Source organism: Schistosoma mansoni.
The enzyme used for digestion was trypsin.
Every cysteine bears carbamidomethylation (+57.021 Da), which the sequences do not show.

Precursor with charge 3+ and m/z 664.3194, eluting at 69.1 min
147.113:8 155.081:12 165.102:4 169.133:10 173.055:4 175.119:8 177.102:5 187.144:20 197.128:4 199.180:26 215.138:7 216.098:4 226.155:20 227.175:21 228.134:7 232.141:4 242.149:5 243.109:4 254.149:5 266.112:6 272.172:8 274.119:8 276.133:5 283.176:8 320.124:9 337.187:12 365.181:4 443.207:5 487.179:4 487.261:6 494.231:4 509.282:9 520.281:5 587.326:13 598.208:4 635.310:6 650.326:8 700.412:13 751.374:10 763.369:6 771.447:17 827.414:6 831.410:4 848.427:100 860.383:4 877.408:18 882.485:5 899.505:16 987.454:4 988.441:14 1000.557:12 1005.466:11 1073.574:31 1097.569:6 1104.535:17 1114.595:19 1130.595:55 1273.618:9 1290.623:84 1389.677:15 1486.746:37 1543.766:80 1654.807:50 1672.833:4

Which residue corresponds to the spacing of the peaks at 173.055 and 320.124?
The peaks are 147.069 apart, matching phenylalanine (F) with residue mass 147.068.

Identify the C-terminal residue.
That is arginine (R).

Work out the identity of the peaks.
mz,ion
175.12,y1
272.17,y2
487.26,y4
650.33,y5
751.37,y6
848.43,y7
1073.57,y9
1130.60,y10
1290.62,y11
1486.75,y13
1543.77,y14
173.06,b2
320.12,b3
1654.81,y15-17
827.41,y15-18^2
155.08,internal-GP
169.13,internal-PV-28
197.13,internal-PV
216.10,internal-SQ
226.16,internal-PK
254.15,internal-GPV
276.13,internal-FQ
283.18,internal-GPK
443.21,internal-CGPK

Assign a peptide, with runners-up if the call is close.
N(deam)GFQGPVCGPKPTYSQPR (0.90)